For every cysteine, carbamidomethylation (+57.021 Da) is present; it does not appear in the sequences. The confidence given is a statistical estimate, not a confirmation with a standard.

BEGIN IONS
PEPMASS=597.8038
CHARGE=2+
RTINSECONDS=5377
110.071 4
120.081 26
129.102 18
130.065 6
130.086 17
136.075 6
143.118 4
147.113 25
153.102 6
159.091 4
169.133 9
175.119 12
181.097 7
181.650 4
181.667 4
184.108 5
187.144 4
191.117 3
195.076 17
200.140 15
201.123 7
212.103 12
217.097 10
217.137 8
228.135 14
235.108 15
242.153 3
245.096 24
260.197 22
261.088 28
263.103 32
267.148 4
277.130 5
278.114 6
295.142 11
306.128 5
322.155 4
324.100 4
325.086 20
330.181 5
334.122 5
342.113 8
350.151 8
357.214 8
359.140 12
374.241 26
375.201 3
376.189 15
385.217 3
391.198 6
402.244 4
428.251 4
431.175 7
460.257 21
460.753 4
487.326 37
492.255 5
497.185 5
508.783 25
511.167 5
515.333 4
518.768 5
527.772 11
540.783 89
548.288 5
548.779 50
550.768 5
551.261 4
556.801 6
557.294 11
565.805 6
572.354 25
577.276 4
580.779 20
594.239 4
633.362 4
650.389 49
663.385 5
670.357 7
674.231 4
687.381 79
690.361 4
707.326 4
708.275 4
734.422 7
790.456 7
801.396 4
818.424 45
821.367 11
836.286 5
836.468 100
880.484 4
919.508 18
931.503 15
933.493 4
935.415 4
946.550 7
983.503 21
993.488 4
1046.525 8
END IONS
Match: NPM(ox)WYLNLK (99%)
Monoisotopic mass: 1193.5903 Da | Intensity explained: 46% | Backbone bonds with an ion: 8 of 8 | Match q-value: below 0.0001 | Species: Mycobacterium tuberculosis
Peak identities: 129.10 = y1-H2O, 130.09 = y1-NH3, 136.08 = imm. Y, 147.11 = y1, 159.09 = imm. W, 184.11 = a2, 195.08 = b2-NH3, 212.10 = b2, 260.20 = y2, 295.14 = b3-CH4SO, 342.11 = b3-NH3, 357.21 = y3-NH3, 359.14 = b3, 374.24 = y3, 391.20 = YLN internal, 431.18 = PM(ox)W internal, 460.26 = y7-CH4SO++, 487.33 = y4, 492.26 = y7++, 497.19 = M(ox)WY internal, 508.78 = y8-CH4SO++, 540.78 = y8++, 565.81 = precursor-CH4SO++, 577.28 = WYLN internal, 594.24 = PM(ox)WY internal, 633.36 = y5-NH3, 650.39 = y5, 707.33 = PM(ox)WYL internal, 821.37 = b6, 836.47 = y6, 919.51 = y7-CH4SO, 935.42 = b7, 983.50 = y7
Likely co-fragmented peptide: VLIHAAAGGVGIAAVQFAK [z=3] - 663.39 = y6, 734.42 = y7, 790.46 = b9, 946.55 = b11

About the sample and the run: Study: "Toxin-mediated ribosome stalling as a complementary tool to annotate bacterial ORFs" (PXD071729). This one is from Mycobacterium tuberculosis H37Rv. The study uses induction of the ribosome-stalling toxin VapC4 in Mycobacterium tuberculosis to find newly synthesized proteins and help annotate open reading frames. A vapC4 expression plasmid was induced (or not) with anhydrotetracycline in a parental strain and a vapBC4 deletion strain, and nascent proteins were labelled and enriched. The proteins had been digested by trypsin. MS/MS acquired on Orbitrap Eclipse.